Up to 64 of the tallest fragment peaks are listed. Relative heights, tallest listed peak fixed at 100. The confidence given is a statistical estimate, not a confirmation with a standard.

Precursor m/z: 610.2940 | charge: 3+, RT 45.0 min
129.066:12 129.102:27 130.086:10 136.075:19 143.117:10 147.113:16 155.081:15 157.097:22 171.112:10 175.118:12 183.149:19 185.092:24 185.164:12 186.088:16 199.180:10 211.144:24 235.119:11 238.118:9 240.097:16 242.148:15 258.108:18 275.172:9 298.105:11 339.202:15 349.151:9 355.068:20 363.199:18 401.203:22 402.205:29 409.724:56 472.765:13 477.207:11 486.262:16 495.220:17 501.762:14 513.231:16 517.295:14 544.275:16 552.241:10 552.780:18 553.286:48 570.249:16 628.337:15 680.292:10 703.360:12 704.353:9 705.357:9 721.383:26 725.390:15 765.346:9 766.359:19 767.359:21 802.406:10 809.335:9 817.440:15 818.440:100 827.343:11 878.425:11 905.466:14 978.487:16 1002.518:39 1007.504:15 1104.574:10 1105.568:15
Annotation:
ion	m/z
y1 +K	147.113
y2 +Q	275.172
y4 +LE	517.295
y6 +GF	721.383
y7 +P	818.440
y7++	409.724
y8 +S	905.466
y9 +P	1002.518
y9++	501.762
b2 +EQ	258.108
b5 +GPT	513.231
b6 +G	570.249
b8 +QE	827.343
y1-H2O	129.102
y1-NH3	130.086
y6-NH3	704.353
y7-NH3++	401.203
b2-H2O	240.097
b3-NH3	298.105
b5-H2O	495.220
b6-H2O	552.241
b7-H2O	680.292
b8-H2O	809.335
int(GP)	155.081
int(PS-CO)	157.097
int(PS)	185.092
int(QG)	186.088
int(PGFLE)	544.275
Proposed sequence: EQGPTGQEPSPGFLEQK (confidence 0.99)
Mods: none; Calculated mass: 1827.8639 Da; Error: -2.0 ppm; Matched intensity: 52%; Cleavages seen: 10 of 16; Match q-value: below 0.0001; Protein: Pre-B-cell leukemia transcription factor-interacting protein 1 (PBXIP1, A6QLY7); Protein's organism: Bos taurus; Neutral mass: 1827.860 Da

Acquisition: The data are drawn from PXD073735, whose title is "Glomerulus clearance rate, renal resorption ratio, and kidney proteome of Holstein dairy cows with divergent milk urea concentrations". Sample: Bos taurus. Cleaved with trypsin. Mass spectrometer used: Q Exactive HF.